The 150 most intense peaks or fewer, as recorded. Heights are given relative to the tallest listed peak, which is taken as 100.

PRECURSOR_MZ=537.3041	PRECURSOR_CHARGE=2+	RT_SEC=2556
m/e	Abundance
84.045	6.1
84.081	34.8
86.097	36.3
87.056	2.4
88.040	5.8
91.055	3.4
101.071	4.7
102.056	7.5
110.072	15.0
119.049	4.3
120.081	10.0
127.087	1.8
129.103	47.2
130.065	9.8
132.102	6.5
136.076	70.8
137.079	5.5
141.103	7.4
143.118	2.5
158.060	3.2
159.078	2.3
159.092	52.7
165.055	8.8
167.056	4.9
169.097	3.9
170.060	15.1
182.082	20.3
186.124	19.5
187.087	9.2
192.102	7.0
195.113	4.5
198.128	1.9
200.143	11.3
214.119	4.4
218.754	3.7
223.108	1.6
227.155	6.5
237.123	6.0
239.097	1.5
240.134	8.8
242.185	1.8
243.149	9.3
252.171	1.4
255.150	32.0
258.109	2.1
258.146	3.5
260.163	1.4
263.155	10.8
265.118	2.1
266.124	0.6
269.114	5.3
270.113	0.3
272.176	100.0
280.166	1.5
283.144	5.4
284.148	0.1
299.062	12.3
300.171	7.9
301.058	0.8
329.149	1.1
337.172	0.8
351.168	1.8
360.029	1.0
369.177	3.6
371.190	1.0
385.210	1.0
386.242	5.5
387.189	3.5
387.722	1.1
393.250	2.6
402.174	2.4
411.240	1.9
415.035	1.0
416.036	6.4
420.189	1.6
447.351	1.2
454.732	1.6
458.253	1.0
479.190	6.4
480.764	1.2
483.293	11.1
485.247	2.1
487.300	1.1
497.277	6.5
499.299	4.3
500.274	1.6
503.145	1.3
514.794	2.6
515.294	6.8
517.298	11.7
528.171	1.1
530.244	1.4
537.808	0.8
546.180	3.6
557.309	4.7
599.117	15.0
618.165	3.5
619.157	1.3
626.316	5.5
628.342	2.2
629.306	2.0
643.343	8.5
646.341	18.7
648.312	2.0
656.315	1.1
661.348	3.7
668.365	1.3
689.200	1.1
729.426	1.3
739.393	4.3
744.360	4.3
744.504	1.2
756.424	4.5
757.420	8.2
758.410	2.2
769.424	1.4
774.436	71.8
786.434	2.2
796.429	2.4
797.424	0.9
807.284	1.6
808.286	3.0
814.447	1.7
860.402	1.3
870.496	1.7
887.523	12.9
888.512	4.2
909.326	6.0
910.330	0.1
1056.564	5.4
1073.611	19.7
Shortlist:
* WIKEKEQL (prob. 70%)
* WIKEKEQI (prob. 30%)
Precursor neutral mass: 1072.594 Da
Labelled peaks under the best match: [(84.045, "imm. E-H2O"), (84.081, "imm. K-NH3"), (86.097, "imm. L/I"), (101.071, "imm. Q"), (102.056, "imm. E"), (132.102, "y1"), (159.092, "imm. W"), (260.163, "y2"), (272.176, "a2"), (300.171, "b2"), (369.177, "int EKE-H2O"), (371.190, "y3-H2O"), (386.242, "int KEK"), (387.189, "int EKE"), (387.722, "y6^2"), (411.240, "b3-NH3"), (500.274, "y4-NH3"), (517.298, "y4"), (557.309, "b4"), (646.341, "y5"), (756.424, "y6-H2O"), (774.436, "y6"), (796.429, "b6-H2O"), (814.447, "b6"), (870.496, "y7-NH3"), (887.523, "y7")]

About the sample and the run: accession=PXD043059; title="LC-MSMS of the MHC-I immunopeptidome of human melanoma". Organism: Homo sapiens. Sample details: extract: MHC class I immunoprecipitated peptides. The peptides were measured without protease digestion. Note that the instrument was orbitrap.